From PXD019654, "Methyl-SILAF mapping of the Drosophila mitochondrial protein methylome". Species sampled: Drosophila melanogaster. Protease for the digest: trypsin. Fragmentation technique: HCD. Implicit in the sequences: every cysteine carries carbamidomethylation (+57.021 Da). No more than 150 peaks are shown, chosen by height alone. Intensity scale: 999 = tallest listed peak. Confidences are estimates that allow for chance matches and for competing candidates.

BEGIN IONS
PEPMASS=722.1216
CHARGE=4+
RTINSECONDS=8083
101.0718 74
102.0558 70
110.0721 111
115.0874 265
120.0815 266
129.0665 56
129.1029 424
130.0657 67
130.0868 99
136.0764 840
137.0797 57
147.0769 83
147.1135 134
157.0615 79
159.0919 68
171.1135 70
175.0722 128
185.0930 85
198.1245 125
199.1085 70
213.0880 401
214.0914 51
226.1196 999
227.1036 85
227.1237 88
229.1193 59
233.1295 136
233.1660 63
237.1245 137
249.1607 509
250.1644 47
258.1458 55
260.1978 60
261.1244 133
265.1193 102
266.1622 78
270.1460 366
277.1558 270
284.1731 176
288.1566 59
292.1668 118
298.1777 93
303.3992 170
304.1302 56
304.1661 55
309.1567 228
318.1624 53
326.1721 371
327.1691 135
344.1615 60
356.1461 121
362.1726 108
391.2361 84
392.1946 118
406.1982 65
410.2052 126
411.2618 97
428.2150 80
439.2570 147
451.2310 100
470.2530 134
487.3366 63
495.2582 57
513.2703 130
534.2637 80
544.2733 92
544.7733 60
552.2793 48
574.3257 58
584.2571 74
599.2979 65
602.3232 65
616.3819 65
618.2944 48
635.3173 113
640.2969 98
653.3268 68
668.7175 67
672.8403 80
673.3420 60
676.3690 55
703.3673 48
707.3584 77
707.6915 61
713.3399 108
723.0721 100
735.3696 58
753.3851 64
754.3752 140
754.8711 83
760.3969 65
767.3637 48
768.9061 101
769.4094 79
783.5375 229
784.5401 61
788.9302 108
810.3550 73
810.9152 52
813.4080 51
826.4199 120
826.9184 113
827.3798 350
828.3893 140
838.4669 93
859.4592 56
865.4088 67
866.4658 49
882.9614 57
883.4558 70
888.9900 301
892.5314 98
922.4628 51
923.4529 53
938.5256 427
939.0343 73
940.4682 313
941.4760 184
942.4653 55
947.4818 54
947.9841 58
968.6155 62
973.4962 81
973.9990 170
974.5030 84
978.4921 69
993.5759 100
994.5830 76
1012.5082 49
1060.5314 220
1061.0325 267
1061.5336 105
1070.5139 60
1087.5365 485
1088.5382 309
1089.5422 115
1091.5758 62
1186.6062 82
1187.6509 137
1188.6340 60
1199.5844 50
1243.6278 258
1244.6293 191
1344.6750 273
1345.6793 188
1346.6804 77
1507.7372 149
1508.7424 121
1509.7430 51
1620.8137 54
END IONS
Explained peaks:
136.0764	Y immonium
1087.5365	y8
129.1029	y1-18
326.1721	PDI internal
270.1460	b3-18
827.3798	y6
1088.5382	y8 13C
1344.6750	y11
120.0815	F immonium
1243.6278	y10
309.1567	PQT-18 internal
1244.6293	y10 13C
1345.6793	y11 13C
284.1731	y2
973.9990	y16(2+) 13C
1507.7372	y12
439.2570	PDIL internal
754.3752	y12(2+)
828.3893	y6 13C
327.1691	PQT internal
147.1135	y1
470.2530	y3
513.2703	b5
175.0722	b2
1508.7424	y12 13C
1089.5422	y8 13C2
110.0721	H immonium
713.3399	y5
451.2310	PQPQ internal
130.0868	y1-17
640.2969	PQTTPD internal
298.1777	SLP internal
544.2733	y8(2+)
974.5030	y16(2+) 13C2
147.0769	a2
754.8711	y12(2+) 13C
1186.6062	y9
973.4962	y16(2+)
428.2150	PQTT internal
672.8403	y11(2+)
157.0615	b2-18
266.1622	y2-18
1346.6804	y11 13C2
101.0718	Q immonium
810.3550	y6-17
102.0558	E immonium
159.0919	W immonium
653.3268	PQPQTT internal
599.2979	y4
602.3232	PDILY internal
544.7733	y8(2+) 13C
673.3420	y11(2+) 13C
1070.5139	y8-17
288.1566	b3
495.2582	b5-18
137.0797	Y immonium 13C
304.1661	GVF internal
258.1458	TGV internal
1620.8137	y13
923.4529	b9-17
810.9152	y13(2+)
1509.7430	y12 13C2
922.4628	b9-18
552.2793	PQPQT internal
703.3673	PDILYT internal
Candidate sequences: {"SSLPQPQTTPDILYTGVFINNEWHK": "99%"}
Mods: none
Share of listed intensity explained: 47%
Observed mass: 2884.457 Da
Residues the ladder does not order: P4-Q5, P6-T9, P10-I12, F18-I19